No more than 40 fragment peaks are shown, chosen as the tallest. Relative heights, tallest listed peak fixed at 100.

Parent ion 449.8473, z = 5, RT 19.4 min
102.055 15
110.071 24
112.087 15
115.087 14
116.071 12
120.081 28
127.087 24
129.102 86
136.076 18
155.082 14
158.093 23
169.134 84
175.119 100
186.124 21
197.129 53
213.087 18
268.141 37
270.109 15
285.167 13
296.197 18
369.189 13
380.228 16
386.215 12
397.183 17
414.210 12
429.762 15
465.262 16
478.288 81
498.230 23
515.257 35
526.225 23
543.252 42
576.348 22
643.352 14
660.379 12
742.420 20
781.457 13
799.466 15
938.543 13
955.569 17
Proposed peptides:
1. QREEPGPDGKPVPVVVETRR | good
Calculated mass: 2244.1975 Da
Mass error: +1.2 ppm
Share of listed intensity explained: 75%
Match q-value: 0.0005
Protein: Calponin-homology (CH) domain-containing protein (O3P69_019218, A0AAW0SWZ8)
Neutral mass: 2244.200 Da
Order not fixed by the main ion series: Q1-R2, P5-K10, P11-V12, V16-R19
Fragment matches: y(1) 175.119 | PV-CO internal 169.134 | y(8)^2+ 478.288 | PV internal 197.129 | b(4) 543.252 | b(2)-NH3 268.141 | a(4) 515.257 | PG-CO internal 127.087 | y(1)-NH3 158.093 | b(4)-NH3 526.225 | y(10)^2+ 576.348 | GK internal 186.124 | y(6)-NH3 742.420 | PD internal 213.087 | VPV internal 296.197 | b(3)-NH3 397.183 | y(8) 955.569 | y(6)^2+ 380.228 | y(7)^2+ 429.762 | GPD internal 270.109 | imm(E) 102.055 | imm(R-NH3) 112.087 | PG internal 155.082 | y(5)-NH3 643.352 | y(8)-NH3 938.543 | b(2) 285.167 | a(3) 386.215 | y(5) 660.379 | b(3) 414.210

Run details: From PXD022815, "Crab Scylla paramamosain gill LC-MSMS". Taxonomy: Scylla paramamosain. Peptides were generated by digestion with trypsin. MS instrument: Orbitrap Fusion Lumos | fragmentation: HCD.